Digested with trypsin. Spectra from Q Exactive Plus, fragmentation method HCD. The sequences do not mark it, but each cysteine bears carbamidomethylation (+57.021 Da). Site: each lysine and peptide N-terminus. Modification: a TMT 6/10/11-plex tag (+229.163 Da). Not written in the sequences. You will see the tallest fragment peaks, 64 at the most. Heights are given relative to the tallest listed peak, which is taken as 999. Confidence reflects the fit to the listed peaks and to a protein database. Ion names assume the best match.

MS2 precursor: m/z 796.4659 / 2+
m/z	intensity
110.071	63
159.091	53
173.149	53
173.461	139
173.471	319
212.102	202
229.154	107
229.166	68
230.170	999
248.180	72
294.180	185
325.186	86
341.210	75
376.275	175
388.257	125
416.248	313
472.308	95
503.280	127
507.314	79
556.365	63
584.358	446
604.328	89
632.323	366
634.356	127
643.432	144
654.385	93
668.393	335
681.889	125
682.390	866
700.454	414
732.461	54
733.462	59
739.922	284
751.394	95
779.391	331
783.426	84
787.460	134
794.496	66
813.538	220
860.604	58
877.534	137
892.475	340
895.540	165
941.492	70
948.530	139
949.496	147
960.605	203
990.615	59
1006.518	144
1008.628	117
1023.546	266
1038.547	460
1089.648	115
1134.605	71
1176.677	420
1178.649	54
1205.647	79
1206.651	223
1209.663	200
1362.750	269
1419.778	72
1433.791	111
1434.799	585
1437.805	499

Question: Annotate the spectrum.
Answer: y2+ (229.154) | y4+ (643.432) | y5+ (700.454) | y6+ (813.538) | y7+ (960.605) | y8+ (1089.648) | y9+ (1176.677) | b1+ (416.248) | b2+ (503.280) | b3+ (632.323) | b4+ (779.391) | b5+ (892.475) | b6+ (949.496) | b7+ (1006.518) | b8++ (682.390) | a1+ (388.257) | a3+ (604.328) | a4+ (751.394) | p-H2O++ (787.460) | GGK internal (472.308) | immonium W (159.091) | cleaved tag (230.170)

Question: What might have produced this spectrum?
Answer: WSEFLGGKPL - 99%